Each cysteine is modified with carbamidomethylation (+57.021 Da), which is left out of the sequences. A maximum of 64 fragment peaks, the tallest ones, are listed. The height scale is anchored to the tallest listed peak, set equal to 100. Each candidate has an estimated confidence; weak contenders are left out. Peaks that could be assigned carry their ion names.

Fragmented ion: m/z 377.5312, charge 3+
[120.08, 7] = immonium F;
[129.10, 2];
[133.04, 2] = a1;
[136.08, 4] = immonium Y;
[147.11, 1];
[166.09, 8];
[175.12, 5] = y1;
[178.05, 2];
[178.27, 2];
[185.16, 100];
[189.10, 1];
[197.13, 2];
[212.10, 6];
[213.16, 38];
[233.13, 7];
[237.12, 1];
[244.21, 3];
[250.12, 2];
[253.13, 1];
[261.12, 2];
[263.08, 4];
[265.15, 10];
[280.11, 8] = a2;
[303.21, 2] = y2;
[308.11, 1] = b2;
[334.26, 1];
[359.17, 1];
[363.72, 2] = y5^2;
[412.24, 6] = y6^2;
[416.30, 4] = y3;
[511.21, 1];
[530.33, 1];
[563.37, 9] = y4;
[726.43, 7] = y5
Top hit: CFPYFLKR
Estimated probability: 99%
Molecular formula: C55H79N13O11S
Theoretical neutral mass: 1129.5743 Da
Bonds covered: 6 of 7
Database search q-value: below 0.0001
Residues the ladder does not order: C1-F2

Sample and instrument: The analysed material came from Mus musculus. Recorded for this sample: material: kidney; time: adult; extract: 80S ribosome (monosome) proteins. Protease: trypsin. Fragment spectra were generated by HCD and measured on Orbitrap Fusion Lumos.